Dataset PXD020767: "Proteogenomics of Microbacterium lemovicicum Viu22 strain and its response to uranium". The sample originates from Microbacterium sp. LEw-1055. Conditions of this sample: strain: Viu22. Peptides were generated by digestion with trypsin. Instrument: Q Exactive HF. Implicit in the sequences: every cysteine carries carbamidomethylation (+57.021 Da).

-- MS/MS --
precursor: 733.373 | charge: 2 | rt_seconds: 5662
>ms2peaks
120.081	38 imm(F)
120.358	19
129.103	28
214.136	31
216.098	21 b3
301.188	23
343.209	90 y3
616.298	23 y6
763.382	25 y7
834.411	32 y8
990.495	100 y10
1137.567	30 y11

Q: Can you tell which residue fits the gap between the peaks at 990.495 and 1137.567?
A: That is a gap of 147.072, so it matches phenylalanine (F) (residue mass 147.068).

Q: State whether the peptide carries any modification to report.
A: None.

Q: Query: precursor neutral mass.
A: 1464.731 Da, calculated as (m/z − 1.00728) × 2.

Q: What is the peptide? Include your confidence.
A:
1) AGSLFGVAFSADAPR (0.99)